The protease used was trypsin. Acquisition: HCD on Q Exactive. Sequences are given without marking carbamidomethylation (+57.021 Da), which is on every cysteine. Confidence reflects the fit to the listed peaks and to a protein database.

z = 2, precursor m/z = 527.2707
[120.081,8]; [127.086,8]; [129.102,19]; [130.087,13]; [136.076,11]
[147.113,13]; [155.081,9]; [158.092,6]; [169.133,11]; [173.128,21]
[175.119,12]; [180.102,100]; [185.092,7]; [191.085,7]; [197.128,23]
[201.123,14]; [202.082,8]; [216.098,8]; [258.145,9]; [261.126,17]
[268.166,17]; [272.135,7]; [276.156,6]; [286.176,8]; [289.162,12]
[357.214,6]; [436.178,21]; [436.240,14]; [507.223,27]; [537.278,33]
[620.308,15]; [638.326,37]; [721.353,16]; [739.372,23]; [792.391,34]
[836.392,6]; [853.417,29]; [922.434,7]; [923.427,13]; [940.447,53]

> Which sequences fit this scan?
  ISNTTTFGGR	99%

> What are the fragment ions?
120.081 -> Imm-F, 158.092 -> y1-NH3, 173.128 -> a2, 175.119 -> y1, 201.123 -> b2, 202.082 -> internal-SN, 216.098 -> internal-NT, 272.135 -> y3-NH3, 289.162 -> y3, 537.278 -> y5, 638.326 -> y6, 739.372 -> y7, 836.392 -> y8-NH3, 853.417 -> y8, 922.434 -> y9-H2O, 923.427 -> y9-NH3, 940.447 -> y9

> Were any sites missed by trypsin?
No, none.

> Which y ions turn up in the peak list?
y1, y3, y5, y6, y7, y8 and y9.

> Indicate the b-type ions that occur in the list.
b2.